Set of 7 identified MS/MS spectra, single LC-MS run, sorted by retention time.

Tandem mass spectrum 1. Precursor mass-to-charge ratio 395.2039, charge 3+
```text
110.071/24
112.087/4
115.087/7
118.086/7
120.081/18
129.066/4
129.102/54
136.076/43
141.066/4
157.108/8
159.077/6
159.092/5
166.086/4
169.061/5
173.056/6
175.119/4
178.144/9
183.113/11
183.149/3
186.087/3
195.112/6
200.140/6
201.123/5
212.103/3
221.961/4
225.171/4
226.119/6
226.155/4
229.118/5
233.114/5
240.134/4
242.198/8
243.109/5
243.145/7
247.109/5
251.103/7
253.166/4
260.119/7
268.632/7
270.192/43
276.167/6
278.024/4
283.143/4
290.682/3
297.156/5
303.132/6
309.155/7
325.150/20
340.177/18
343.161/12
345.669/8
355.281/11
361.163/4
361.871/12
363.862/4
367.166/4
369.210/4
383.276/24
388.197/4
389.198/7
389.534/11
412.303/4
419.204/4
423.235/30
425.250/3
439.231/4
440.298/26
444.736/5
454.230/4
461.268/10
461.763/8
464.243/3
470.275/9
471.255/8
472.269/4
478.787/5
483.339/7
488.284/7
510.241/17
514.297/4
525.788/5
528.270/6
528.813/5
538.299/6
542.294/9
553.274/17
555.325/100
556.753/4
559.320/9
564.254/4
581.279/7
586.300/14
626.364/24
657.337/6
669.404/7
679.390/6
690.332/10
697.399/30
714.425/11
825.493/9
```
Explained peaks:
m/z 136.076: Y immonium
m/z 423.235: y(3)
m/z 120.081: F immonium
m/z 510.241: b(4)-17
m/z 586.300: y(4)
m/z 581.279: b(5)-17
m/z 389.198: precursor-18^3+
m/z 528.270: y(8)^2+
m/z 657.337: y(5)
m/z 112.087: R-17 immonium
m/z 166.086: y(1)
m/z 464.243: y(7)^2+
Proposed peptide: QQRNAYTRF 99%
Modifications: none; Chemical formula: C51H78N18O15; Bonds covered: 6 of 8; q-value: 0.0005; Protein match: Integrator complex subunit 7 (INTS7, Q9NVH2); Residues: 954-962; Organism: Homo sapiens; Neutral mass: 1182.590 Da
Apparently also in the isolation window: RLIGDAAKNQV, charge 3, m/z 395.56; its peaks: y(1) 118.086, b(2) 270.192, b(3) 383.276, b(4) 440.298, y(4) 488.284, b(5) 555.325, y(5) 559.320, b(6) 626.364, b(7) 697.399, b(8) 825.493

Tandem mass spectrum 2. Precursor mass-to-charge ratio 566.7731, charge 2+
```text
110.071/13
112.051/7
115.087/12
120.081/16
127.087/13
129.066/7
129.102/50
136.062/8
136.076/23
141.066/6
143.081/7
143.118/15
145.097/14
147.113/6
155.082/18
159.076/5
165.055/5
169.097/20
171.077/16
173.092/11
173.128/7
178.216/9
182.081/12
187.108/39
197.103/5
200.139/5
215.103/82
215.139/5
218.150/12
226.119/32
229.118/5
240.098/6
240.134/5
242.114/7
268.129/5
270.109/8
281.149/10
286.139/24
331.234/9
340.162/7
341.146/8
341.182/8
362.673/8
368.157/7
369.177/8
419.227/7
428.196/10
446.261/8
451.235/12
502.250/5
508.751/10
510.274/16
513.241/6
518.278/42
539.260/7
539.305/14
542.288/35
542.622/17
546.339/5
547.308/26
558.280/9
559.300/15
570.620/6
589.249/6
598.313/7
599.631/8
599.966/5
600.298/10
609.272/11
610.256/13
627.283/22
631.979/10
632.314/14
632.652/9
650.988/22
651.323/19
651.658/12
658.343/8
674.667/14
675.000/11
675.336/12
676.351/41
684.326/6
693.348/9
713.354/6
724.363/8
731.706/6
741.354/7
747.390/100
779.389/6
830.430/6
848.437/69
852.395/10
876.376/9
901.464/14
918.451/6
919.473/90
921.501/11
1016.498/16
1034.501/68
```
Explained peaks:
m/z 136.076: Y immonium
m/z 627.283: b(5)
m/z 610.256: b(5)-17
m/z 182.081: y(1)
m/z 609.272: b(5)-18
m/z 281.149: y(2)
m/z 852.395: b(7)
m/z 368.157: b(3)-17
m/z 513.241: b(4)
m/z 240.098: b(2)-17
Proposed peptide: QQQQNPQVY 90%
Modifications: none; Chemical formula: C48H73N15O17; Bonds covered: 4 of 8; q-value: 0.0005; Protein match: Protein PRRC2C (PRRC2C, Q9Y520); Residues: 2370-2378; Organism: Homo sapiens; Neutral mass: 1131.532 Da

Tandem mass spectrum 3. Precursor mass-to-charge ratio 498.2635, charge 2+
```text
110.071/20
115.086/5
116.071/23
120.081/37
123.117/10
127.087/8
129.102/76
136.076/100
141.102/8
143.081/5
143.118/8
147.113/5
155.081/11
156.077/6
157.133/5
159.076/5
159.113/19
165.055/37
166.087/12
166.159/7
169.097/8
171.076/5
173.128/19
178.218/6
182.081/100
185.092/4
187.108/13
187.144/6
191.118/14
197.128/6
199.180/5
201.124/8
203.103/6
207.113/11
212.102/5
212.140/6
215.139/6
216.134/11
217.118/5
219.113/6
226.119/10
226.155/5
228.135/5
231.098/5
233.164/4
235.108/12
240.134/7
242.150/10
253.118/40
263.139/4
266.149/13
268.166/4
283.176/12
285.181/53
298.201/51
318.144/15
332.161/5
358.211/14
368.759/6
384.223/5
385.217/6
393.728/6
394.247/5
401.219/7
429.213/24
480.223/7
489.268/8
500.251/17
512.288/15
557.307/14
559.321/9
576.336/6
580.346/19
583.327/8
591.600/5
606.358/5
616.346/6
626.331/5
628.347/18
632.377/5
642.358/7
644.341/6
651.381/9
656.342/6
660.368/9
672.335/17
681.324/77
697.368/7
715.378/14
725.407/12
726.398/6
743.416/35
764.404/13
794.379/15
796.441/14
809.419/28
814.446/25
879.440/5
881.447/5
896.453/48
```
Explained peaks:
m/z 182.081: y(1)
m/z 136.076: Y immonium
m/z 681.324: y(6)
m/z 896.453: y(8)
m/z 253.118: y(2)
m/z 809.419: y(7)
m/z 814.446: b(8)
m/z 429.213: int PPAY
m/z 580.346: b(6)
m/z 159.113: a(2)
m/z 500.251: int PPAYA
m/z 796.441: b(8)-18
m/z 187.108: b(2)
m/z 266.149: int PPA
m/z 235.108: y(2)-18
m/z 169.097: b(2)-18
m/z 394.247: b(4)-18
m/z 332.161: int PAY
Proposed peptide: VSKPPAYAY 99%
Modifications: none; Chemical formula: C48H70N10O13; Bonds covered: 6 of 8; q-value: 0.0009; Protein match: Trinucleotide repeat-containing gene 18 protein (TNRC18, O15417); Residues: 1015-1023; Organism: Homo sapiens; Neutral mass: 994.512 Da

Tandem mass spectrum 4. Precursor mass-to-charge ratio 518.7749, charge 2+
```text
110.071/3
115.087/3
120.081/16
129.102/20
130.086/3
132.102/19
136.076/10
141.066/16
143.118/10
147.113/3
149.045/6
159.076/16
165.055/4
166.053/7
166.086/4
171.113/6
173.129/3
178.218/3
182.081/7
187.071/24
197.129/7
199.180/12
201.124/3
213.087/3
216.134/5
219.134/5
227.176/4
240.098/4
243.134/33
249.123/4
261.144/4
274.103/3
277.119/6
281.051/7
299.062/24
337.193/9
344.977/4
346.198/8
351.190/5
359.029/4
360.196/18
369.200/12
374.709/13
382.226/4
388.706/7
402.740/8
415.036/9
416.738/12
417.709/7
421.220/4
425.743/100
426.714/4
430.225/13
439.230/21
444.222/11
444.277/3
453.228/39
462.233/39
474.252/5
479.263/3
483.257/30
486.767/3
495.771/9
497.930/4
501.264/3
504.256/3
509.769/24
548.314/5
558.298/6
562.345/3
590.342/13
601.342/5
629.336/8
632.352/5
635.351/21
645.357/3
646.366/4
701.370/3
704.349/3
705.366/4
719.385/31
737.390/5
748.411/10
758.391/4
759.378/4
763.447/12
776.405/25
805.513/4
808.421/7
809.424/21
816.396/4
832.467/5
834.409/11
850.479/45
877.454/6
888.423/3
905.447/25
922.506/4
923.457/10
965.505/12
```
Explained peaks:
m/z 425.743: y(7)^2+
m/z 850.479: y(7)
m/z 453.228: b(8)^2+
m/z 243.134: y(2)-18
m/z 483.257: y(8)^2+
m/z 776.405: b(7)
m/z 905.447: b(8)
m/z 187.071: b(2)
m/z 509.769: precursor-18^2+
m/z 635.351: y(5)
m/z 132.102: y(1)
m/z 159.076: a(2)
m/z 120.081: F immonium
m/z 763.447: y(6)
m/z 416.738: y(7)-18^2+
m/z 965.505: y(8)
m/z 444.222: b(8)-18^2+
m/z 748.411: a(7)
m/z 629.336: b(6)
m/z 388.706: b(7)^2+
m/z 558.298: b(5)
m/z 877.454: a(8)
m/z 277.119: int FE
m/z 474.252: y(8)-18^2+
m/z 832.467: y(7)-18
m/z 601.342: a(6)
m/z 216.134: int SK
m/z 261.144: y(2)
m/z 249.123: int FE-28
m/z 758.391: b(7)-18
m/z 382.226: y(6)^2+
m/z 759.378: b(7)-17
m/z 504.256: int RAFE
m/z 274.103: b(3)
m/z 888.423: b(8)-17
Proposed peptide: ADSKRAFEL 99%
Modifications: none; Chemical formula: C45H73N13O15; Bonds covered: 8 of 8; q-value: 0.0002; Protein match: Flotillin-2 (FLOT2, Q14254); Residues: 213-221; Organism: Homo sapiens; Neutral mass: 1035.535 Da

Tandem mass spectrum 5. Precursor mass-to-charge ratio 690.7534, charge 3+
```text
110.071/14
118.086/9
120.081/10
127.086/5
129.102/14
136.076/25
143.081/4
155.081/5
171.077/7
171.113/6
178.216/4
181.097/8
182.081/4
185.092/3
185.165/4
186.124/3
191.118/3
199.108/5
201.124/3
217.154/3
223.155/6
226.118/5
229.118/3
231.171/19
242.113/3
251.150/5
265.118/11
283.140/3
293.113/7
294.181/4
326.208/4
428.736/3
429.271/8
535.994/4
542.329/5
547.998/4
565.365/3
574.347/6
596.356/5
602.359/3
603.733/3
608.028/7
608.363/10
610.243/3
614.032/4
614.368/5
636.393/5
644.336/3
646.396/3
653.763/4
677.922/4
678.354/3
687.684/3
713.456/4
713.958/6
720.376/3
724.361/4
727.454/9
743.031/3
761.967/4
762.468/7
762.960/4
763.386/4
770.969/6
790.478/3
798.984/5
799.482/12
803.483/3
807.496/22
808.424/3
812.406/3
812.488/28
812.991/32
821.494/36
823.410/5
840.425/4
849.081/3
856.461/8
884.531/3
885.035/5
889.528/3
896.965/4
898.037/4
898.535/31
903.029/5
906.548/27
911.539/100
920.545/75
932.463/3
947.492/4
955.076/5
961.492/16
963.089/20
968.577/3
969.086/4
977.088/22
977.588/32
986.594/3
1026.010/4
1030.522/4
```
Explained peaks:
m/z 911.539: b(16)-18^2+
m/z 920.545: b(16)^2+
m/z 821.494: b(14)^2+
m/z 812.991: b(14)-18^2+ 13C
m/z 977.588: b(17)^2+ 13C
m/z 812.488: b(14)-18^2+
m/z 136.076: Y immonium
m/z 977.088: b(17)^2+
m/z 231.171: y(2)
m/z 265.118: int YT
m/z 118.086: y(1)
m/z 727.454: b(12)^2+
m/z 181.097: int TP-18
m/z 429.271: y(4)
m/z 762.468: b(13)-18^2+ 13C
m/z 770.969: b(13)^2+
m/z 171.113: int TP-28
m/z 226.118: int PQ
m/z 199.108: int TP
m/z 677.922: b(11)^2+
m/z 761.967: b(13)-18^2+
m/z 969.086: b(17)-17^2+ 13C
m/z 565.365: b(9)^2+
m/z 968.577: b(17)-17^2+
Proposed peptide: LIVRYTRKVPQVSTPTLV 90%
Modifications: none; Chemical formula: C95H164N26O25; Bonds covered: 7 of 17; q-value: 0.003; Protein match: Albumin (ALB, P02769); Residues: 430-447; Organism: Bos taurus; Neutral mass: 2069.238 Da

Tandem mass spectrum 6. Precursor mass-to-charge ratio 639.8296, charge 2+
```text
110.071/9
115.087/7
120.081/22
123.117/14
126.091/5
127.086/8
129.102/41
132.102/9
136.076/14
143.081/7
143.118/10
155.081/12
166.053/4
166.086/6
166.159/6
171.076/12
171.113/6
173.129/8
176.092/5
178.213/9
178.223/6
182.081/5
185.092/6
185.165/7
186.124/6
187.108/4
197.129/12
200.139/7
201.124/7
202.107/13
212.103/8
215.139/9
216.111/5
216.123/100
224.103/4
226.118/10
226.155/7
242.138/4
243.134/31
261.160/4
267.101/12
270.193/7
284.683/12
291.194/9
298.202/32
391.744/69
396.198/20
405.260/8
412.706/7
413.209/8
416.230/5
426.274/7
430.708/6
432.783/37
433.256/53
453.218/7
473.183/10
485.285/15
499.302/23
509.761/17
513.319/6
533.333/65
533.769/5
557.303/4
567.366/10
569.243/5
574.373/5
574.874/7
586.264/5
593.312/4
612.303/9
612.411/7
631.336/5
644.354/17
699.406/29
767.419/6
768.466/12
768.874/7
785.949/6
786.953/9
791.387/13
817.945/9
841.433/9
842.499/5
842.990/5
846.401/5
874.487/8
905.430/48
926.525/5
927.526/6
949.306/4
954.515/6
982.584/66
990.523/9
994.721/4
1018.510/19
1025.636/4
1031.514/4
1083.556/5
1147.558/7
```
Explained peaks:
m/z 433.256: b(3)
m/z 905.430: b(7)
m/z 243.134: y(2)-18
m/z 396.198: b(6)^2+
m/z 1018.510: b(8)
m/z 509.761: b(8)^2+
m/z 644.354: b(5)
m/z 136.076: Y immonium
m/z 791.387: b(6)
m/z 473.183: int PNM[Oxidation]N
m/z 990.523: a(8)
m/z 132.102: y(1)
m/z 841.433: b(7)-64
m/z 405.260: a(3)
m/z 1147.558: b(9)
m/z 270.193: b(2)
m/z 453.218: b(7)^2+
m/z 954.515: b(8)-64
m/z 846.401: y(7)
m/z 1083.556: b(9)-64
m/z 586.264: int PNM[Oxidation]NL
m/z 416.230: b(3)-17
Proposed peptide: RLYPNM[Oxidation]NLEL 99%
Modifications: oxidation on M6; Chemical formula: C56H91N15O17S; Bonds covered: 7 of 9; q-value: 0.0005; Protein match: Lipopolysaccharide-binding protein (LBP, P18428); Residues: 330-339; Organism: Homo sapiens; Neutral mass: 1277.645 Da

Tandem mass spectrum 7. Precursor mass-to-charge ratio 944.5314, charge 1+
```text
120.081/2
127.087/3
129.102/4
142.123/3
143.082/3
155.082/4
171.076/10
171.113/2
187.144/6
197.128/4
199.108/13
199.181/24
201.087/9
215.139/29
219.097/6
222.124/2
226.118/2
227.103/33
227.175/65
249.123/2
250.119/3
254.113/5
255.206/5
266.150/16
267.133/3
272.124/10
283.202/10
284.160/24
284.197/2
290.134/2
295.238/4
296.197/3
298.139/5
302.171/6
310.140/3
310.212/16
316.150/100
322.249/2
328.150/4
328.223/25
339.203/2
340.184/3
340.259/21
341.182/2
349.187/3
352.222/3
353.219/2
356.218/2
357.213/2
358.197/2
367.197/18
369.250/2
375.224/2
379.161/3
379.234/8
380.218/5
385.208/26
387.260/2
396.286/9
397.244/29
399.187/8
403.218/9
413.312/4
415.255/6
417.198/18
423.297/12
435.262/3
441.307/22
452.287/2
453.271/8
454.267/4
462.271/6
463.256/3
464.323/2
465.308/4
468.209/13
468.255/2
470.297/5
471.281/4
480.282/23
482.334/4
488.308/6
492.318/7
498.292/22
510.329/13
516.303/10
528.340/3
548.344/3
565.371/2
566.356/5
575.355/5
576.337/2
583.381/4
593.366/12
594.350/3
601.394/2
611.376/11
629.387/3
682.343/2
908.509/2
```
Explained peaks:
m/z 316.150: y(3)
m/z 227.175: b(2)
m/z 328.223: int LLT
m/z 199.181: a(2)
m/z 284.160: int LTS-18
m/z 441.307: b(4)
m/z 340.259: b(3)
m/z 417.198: y(4)
m/z 310.212: int LLT-18
m/z 510.329: b(5)-18
m/z 423.297: b(4)-18
m/z 611.376: b(6)-18
m/z 272.124: int TST-18
m/z 201.087: y(2)-18
m/z 403.218: int LTST
m/z 399.187: y(4)-18
m/z 415.255: int LLTS
m/z 302.171: int LTS
m/z 219.097: y(2)
m/z 298.139: y(3)-18
m/z 328.150: int TPE
m/z 413.312: a(4)
m/z 528.340: b(5)
m/z 629.387: b(6)
m/z 310.140: int TPE-18
m/z 290.134: int TST
m/z 601.394: a(6)
Proposed peptide: LLLTSTPEA 99%
Modifications: none; Chemical formula: C42H73N9O15; Bonds covered: 6 of 8; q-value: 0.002; Protein match: Lipopolysaccharide-binding protein (LBP, P18428); Residues: 15-23; Organism: Homo sapiens; Neutral mass: 943.524 Da

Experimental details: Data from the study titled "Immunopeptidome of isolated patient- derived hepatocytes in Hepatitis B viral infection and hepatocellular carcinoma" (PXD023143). Sampled organism(s): Homo sapiens. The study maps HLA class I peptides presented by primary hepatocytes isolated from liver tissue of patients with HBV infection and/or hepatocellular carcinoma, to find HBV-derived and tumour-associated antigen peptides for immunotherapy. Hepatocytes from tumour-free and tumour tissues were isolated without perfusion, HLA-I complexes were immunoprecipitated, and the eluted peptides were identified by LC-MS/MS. No enzymatic digestion preceded the measurement of these peptides. Fragmentation by HCD; spectra measured on Orbitrap Fusion Lumos.